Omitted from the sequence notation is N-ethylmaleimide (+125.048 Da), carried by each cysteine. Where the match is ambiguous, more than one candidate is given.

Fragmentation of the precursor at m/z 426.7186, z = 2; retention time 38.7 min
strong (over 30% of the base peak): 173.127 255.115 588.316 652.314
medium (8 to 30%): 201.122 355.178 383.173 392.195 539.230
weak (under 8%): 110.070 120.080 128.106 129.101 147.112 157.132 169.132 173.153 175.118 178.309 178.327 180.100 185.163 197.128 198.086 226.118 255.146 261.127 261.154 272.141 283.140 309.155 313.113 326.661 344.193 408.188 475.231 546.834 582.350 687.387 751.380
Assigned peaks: y1+ (147.112), y3+ (261.154), y4+ (392.195), y5+ (539.230), y6+ (652.314), y6++ (326.661), y7+ (751.380), b2+ (201.122), y1-H2O+ (129.101), y5-CH4SO+ (475.231), y6-CH4SO+ (588.316), y7-CH4SO+ (687.387), a2+ (173.127), int LM[+15.9949] (261.127)
Shortlist:
#1 TVLM[+15.9949]MGGK (70%)
#2 TVLMM[+15.9949]GGK (30%)
Observed mass: 851.423 Da

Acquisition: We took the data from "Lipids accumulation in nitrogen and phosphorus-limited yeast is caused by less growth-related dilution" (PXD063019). Species listed for the study: Yarrowia lipolytica and Rhodotorula toruloides. Conditions of this sample: strain: IFO0880; material: cells; method: label-free data-dependent acquisition, Orbitrap Fusion Lumos. Cleavage enzyme: trypsin. These are HCD spectra.